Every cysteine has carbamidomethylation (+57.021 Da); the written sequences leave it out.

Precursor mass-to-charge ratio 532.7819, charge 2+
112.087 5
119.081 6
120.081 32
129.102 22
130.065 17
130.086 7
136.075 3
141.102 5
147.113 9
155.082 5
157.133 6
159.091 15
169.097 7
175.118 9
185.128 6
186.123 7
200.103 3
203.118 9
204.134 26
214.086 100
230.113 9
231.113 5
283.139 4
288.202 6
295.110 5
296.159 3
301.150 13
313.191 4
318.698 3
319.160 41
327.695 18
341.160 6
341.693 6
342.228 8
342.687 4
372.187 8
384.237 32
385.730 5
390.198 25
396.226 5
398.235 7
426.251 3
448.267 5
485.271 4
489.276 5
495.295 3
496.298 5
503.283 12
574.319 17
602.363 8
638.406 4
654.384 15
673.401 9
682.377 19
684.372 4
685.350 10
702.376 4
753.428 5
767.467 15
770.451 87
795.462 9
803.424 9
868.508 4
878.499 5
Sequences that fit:
1. FM(+15.99)PALNVTR (0.99)
Chemical formula: C47H77N13O13S
Theoretical neutral mass: 1063.5485 Da
Error: +0.7 ppm
Explained intensity: 24%
Bond coverage: 5 of 8
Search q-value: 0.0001
Source protein: Acetylornithine aminotransferase (argD, Q1LJE1)
Position in protein: 369-377
Protein's organism: Cupriavidus metallidurans
Order taken from the database: F1-M2, N6-T8
Ion assignments: imm(R-NH3) at 112.087, imm(F) at 120.081, y1+ at 175.118, b2-CH4SO+ at 231.113, b2+ at 295.110, y7++ at 385.730, int. PALN at 396.226, y4+ at 489.276, int. PALNV at 495.295, y5+ at 602.363, y6+ at 673.401, y7-NH3+ at 753.428, y7+ at 770.451

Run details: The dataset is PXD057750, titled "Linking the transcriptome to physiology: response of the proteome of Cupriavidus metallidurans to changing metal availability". The sample was taken from Cupriavidus metallidurans CH34. Conditions of this sample: medium: Tris-buffered mineral salt medium with sodium gluconate. The protease used was trypsin. MS/MS on Orbitrap Exploris 480, fragmentation by HCD.